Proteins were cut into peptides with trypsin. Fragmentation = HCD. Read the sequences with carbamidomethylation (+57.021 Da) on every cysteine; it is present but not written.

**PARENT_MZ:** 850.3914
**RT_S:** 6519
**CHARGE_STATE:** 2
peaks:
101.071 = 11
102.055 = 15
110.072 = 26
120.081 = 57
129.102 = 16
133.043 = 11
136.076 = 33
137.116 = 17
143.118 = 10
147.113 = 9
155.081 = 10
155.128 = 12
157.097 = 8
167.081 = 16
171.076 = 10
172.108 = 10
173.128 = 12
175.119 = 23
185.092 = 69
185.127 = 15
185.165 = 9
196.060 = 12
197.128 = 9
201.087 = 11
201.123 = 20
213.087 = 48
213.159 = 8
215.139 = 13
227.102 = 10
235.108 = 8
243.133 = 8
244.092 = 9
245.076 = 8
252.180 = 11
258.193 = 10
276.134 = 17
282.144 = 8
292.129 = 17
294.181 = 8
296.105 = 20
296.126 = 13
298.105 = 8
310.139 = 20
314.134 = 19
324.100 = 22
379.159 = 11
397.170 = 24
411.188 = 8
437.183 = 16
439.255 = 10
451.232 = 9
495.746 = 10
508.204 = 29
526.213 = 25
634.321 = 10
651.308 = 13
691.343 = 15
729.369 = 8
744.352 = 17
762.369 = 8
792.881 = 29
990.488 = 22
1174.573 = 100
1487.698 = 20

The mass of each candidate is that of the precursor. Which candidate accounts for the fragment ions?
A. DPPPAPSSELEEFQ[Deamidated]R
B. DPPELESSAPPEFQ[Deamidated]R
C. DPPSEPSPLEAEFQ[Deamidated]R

Candidate C.

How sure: near certain, 99%
Fragment ions:
1174.573 → y10
185.092 → a2
120.081 → Imm-F
213.087 → b2
792.881 → y14^2
508.204 → b5-18
526.213 → b5
397.170 → b4
175.119 → y1
990.488 → y8
310.139 → b3
1487.698 → y13
314.134 → internal PSE
744.352 → y13^2
292.129 → b3-18
102.055 → Imm-E
651.308 → y5
296.126 → internal PSE-18
215.139 → internal LE-28
201.087 → internal EA
379.159 → b4-18
495.746 → y8^2
227.102 → internal EP
451.232 → y3
282.144 → a3
411.188 → internal PPSE
243.133 → internal LE